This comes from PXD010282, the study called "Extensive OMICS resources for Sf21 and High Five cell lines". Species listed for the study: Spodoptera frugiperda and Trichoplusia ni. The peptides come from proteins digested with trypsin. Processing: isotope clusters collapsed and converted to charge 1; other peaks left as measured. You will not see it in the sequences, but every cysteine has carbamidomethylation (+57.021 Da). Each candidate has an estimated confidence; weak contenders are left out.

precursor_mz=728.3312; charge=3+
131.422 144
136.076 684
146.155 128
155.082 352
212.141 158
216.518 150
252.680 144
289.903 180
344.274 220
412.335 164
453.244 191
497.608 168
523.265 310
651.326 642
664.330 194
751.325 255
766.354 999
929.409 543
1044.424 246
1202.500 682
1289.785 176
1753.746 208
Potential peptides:
1. GPVAQPNPGYGTDYDQGYQR (90%)
Modifications: none
Calculated mass: 2181.9716 Da
Precursor mass error: +0.1 ppm
Share of listed intensity explained: 73%
Bond coverage: 9 of 19
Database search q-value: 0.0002
Source protein: Protein transport protein Sec31A isoform X1 (LOC113497802, A0A7E5VYH3)
Position in protein: 802-821
Protein's organism: Trichoplusia ni
Order not shown by the fragments: G1-P2, V3-Q5, P6-N7, P8-Y10, G11-T12, G17-R20
Interpreted peaks: 523.265 (y4), 651.326 (y5), 766.354 (y6), 929.409 (y7), 1044.424 (y8), 1202.500 (y10), 155.082 (b2), 453.244 (b5), 664.330 (b7), 751.325 (y13-H2O(2+)), 136.076 (imm Y)